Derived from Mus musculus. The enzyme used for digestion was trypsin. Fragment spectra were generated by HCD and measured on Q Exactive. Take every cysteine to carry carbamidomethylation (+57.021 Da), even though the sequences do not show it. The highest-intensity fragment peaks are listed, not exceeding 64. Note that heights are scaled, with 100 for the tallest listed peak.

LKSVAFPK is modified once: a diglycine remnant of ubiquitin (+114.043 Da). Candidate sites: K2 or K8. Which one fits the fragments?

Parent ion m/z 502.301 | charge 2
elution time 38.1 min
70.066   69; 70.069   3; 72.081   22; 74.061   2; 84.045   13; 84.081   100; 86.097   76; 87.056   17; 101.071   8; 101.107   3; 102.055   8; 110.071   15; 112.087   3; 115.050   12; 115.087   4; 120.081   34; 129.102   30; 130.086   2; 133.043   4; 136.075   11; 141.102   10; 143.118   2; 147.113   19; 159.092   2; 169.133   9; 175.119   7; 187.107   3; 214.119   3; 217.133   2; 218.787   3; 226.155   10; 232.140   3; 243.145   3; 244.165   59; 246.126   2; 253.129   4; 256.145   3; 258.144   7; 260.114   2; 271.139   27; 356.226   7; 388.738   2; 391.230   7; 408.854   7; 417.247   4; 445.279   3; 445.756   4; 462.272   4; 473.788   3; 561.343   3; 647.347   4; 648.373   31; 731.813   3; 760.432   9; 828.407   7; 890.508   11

Modified at K2: LK(+114.04)SVAFPK. K2, not K8, is consistent with y1 at 147.113, y2 at 244.165 and y6 at 648.373.

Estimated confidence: very high, 99%
Fragment assignments:
147.11: y1
244.17: y2
391.23: y3
462.27: y4
561.34: y5
648.37: y6
890.51: y7
445.76: y7^2
356.23: b2
760.43: b6
129.10: y1-H2O
130.09: y1-NH3
226.16: y2-H2O
187.11: int(SV)
258.14: int(SVA)
70.07: immonium P
72.08: immonium V
84.08: immonium K-NH3
86.10: immonium L/I
101.11: immonium K
120.08: immonium F